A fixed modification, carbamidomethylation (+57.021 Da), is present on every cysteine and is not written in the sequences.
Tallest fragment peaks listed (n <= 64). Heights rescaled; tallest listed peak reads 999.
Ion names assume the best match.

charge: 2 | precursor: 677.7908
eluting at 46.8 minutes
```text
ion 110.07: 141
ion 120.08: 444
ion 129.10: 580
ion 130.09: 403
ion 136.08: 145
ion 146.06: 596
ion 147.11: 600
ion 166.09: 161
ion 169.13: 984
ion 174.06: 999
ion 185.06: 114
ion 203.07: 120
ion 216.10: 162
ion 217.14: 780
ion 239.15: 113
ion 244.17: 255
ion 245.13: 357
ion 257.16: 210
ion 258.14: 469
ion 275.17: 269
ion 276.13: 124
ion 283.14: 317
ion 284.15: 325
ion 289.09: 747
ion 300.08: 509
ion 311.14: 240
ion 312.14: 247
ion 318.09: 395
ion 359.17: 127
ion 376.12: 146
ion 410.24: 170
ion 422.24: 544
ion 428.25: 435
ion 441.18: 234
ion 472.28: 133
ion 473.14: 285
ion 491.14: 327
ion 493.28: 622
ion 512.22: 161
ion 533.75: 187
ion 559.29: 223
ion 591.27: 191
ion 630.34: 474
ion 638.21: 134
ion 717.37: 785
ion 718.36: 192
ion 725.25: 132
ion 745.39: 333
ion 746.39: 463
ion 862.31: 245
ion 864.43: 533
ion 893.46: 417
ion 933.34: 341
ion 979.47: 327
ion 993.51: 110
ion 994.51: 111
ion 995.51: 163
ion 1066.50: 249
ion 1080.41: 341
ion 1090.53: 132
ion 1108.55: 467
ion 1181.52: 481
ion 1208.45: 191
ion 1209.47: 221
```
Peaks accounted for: 110.07 -> immonium H, 120.08 -> immonium F, 129.10 -> y1-H2O, 130.09 -> y1-NH3, 146.06 -> a1, 147.11 -> y1, 174.06 -> b1, 185.06 -> internal-DS-H2O, 203.07 -> internal-DS, 257.16 -> y2-H2O, 258.14 -> y2-NH3, 275.17 -> y2, 276.13 -> internal-FQ, 289.09 -> b2, 300.08 -> internal-DSD-H2O, 318.09 -> internal-DSD, 376.12 -> b3, 422.24 -> y3, 473.14 -> b4-H2O, 491.14 -> b4, 493.28 -> y4, 533.75 -> y9++, 591.27 -> y10++, 630.34 -> y5, 638.21 -> b5, 717.37 -> y6, 725.25 -> b6, 862.31 -> b7, 864.43 -> y7, 933.34 -> b8, 979.47 -> y8, 1066.50 -> y9, 1080.41 -> b9, 1181.52 -> y10
Sequences that fit:
- [+42.0106]-MDSDFSHAFQK 99%
Monoisotopic mass: 1353.5660 Da
Backbone bonds with an ion: 10 of 10

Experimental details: Sample: Homo sapiens. Protease for the digest: trypsin. Fragment ions were generated by HCD.